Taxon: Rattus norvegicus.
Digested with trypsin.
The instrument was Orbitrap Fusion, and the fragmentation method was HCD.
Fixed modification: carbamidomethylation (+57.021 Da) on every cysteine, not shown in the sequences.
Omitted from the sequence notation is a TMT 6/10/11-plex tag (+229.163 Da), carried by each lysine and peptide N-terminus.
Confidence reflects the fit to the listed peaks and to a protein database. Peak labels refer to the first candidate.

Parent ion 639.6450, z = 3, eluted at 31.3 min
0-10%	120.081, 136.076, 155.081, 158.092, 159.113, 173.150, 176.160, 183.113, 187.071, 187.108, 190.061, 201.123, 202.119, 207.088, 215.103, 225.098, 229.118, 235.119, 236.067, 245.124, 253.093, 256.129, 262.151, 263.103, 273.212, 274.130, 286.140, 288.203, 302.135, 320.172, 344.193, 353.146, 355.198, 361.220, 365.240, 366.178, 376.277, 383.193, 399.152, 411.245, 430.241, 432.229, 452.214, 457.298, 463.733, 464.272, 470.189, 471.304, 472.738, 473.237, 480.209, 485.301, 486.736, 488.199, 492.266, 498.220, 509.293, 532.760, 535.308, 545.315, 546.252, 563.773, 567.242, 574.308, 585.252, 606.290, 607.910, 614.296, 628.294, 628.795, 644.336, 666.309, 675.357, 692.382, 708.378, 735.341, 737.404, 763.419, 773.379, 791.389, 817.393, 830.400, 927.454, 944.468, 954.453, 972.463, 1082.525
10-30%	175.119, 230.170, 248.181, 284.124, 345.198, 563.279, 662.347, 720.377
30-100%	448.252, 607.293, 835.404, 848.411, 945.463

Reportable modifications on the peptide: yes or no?
No reportable modification.

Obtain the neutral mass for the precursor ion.
1915.913 Da, calculated as (m/z − 1.00728) × 3.

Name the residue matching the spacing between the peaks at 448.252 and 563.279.
The gap amounts to 115.027; the matching residue is aspartate (D) at residue mass 115.027.

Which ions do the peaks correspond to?
  175.12 y1 +R
  262.15 y2 +S
  361.22 y3 +V
  448.25 y4 +S
  563.28 y5 +D
  662.35 y6 +V
  791.39 y7 +E
  848.41 y8 +G
  945.46 y9 +P
  473.24 y9++
  1082.53 y10 +H
  345.20 b1 +D
  492.27 b2 +F
  607.29 b3 +D
  720.38 b4 +L
  835.40 b5 +D
  972.46 b6 +H
  486.74 b6++
  563.77 b8++ +PG
  628.29 b9++ +E
  735.34 b11++ +VD
  158.09 y1-NH3
  245.12 y2-NH3
  344.19 y3-NH3
  430.24 y4-H2O
  546.25 y5-NH3
  644.34 y6-H2O
  773.38 y7-H2O
  830.40 y8-H2O
  927.45 y9-H2O
  532.76 y10-H2O++
  817.39 b5-H2O
  954.45 b6-H2O
  464.27 a2
  692.38 a4
  944.47 a6
  155.08 int. PG
  159.11 int. SV-CO
  187.07 int. GE
  187.11 int. SV
  201.12 int. DL-CO
  215.10 int. VD
  225.10 int. DH-CO
  229.12 int. DL
  235.12 int. HP
  253.09 int. DH
  263.10 int. FD
  284.12 int. PGE
  286.14 int. GEV
  302.14 int. VDS
  366.18 int. LDH
  383.19 int. PGEV
  498.22 int. PGEVD
  585.25 int. PGEVDS
  120.08 immonium F
  230.17 cleaved tag
  628.80 b9++ isotope

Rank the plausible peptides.
1) DFDLDHPGEVDSVSR, probability 99%